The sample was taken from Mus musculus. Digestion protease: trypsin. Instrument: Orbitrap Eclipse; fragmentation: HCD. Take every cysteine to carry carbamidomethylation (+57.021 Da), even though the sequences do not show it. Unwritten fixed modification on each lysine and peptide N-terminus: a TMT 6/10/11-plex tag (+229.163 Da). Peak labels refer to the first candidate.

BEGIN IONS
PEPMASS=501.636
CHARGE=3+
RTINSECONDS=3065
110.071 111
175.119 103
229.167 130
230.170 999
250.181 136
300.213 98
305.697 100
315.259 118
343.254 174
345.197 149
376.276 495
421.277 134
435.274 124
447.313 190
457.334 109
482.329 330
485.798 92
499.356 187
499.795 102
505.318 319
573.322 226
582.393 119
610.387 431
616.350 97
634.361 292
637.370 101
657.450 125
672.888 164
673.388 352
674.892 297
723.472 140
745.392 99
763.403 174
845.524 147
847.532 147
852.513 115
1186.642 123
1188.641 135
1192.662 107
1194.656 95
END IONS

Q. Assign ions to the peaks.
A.
y1 376.276
y2 505.318
y3 634.361
y4 763.403
b1 343.254
b2 499.356
b2++ 250.181
b5++ 435.274
b6++ 499.795
y3-H2O 616.350
y4-H2O 745.392
b2-NH3 482.329
b3-NH3 610.387
b3-NH3++ 305.697
b4-NH3 723.472
b5-NH3 852.513
a1 315.259
whole tag 230.170

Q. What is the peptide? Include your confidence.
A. IRQLEEEK (good)

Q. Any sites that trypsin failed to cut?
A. The count is 1, after R2.